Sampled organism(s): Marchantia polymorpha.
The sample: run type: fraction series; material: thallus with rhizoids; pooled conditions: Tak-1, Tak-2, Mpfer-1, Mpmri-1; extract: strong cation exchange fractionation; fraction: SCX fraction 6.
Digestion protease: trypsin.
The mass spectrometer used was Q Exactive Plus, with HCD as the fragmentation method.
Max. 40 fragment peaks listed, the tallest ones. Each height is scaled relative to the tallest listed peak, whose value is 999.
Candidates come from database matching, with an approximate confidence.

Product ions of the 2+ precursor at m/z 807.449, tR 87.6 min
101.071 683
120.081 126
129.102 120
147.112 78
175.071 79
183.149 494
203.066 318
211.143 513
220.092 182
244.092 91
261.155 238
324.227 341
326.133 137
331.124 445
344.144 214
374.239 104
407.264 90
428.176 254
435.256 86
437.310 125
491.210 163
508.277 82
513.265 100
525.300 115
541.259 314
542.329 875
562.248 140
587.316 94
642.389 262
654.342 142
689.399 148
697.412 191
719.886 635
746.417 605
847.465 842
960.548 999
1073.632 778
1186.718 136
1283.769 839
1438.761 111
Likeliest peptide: SDQPIILTGFPALNK (very high)
Elemental formula: C74H120N18O22 | Calculated mass: 1612.8825 Da | Explained intensity: 84% | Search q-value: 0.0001 | Source protein: Uncharacterized protein (AXG93_399s1250, A0A176WL04) | Location: 1741-1755 | Order not fixed by the main ion series: S1-D2, P11-A12
Assignments:
147.11 → y1
261.16 → y2
374.24 → y3
542.33 → y5
689.40 → y6
746.42 → y7
847.47 → y8
960.55 → y9
1073.63 → y10
1186.72 → y11
1283.77 → y12
642.39 → y12(2+)
203.07 → b2
331.12 → b3
428.18 → b4
541.26 → b5
654.34 → b6
129.10 → y1-H2O
525.30 → y5-NH3
697.41 → y13-H2O(2+)
175.07 → a2
513.27 → a5
183.15 → internal PI-CO
211.14 → internal PI
244.09 → internal DQ
324.23 → internal PII
437.31 → internal PIIL
101.07 → imm Q
120.08 → imm F